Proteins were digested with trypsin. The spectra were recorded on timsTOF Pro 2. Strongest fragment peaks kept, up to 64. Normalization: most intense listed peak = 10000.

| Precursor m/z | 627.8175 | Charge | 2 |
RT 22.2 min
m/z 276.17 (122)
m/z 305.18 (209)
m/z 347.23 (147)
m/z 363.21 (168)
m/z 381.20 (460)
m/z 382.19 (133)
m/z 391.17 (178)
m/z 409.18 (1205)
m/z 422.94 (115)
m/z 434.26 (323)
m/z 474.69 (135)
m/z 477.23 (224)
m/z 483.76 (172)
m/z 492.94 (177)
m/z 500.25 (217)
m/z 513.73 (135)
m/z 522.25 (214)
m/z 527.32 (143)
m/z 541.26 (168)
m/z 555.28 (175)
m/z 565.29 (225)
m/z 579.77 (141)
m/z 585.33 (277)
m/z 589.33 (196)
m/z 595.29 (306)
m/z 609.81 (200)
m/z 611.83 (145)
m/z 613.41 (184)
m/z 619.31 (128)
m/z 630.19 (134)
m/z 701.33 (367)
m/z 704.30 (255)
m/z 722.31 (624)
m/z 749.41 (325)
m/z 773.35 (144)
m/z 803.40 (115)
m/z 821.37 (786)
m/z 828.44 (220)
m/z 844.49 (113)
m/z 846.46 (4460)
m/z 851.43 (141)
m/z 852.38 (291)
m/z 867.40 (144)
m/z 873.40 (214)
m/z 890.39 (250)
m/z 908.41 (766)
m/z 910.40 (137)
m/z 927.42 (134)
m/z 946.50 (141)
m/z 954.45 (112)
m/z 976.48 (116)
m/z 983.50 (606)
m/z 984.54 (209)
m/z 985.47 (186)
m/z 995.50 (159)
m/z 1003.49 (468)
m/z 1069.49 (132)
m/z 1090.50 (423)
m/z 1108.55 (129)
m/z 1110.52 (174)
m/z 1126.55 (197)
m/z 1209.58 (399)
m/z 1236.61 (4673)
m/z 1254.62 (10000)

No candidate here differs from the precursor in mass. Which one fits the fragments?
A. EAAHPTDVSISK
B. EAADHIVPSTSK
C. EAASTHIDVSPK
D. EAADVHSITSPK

Pick A, EAAHPTDVSISK. Matching the b and y ions to the spectrum gives 8 for A, 2 for B, 2 for C and 2 for D.

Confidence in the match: 0.99
What each peak is: 347.23 is y3+, 391.17 is b4-H2O+, 409.18 is b4+, 434.26 is y4+, 704.30 is b7-H2O+, 722.31 is b7+, 749.41 is y7+, 821.37 is b8+, 828.44 is y8-H2O+, 846.46 is y8+, 890.39 is b9-H2O+, 908.41 is b9+, 1003.49 is b10-H2O+, 1254.62 is precursor+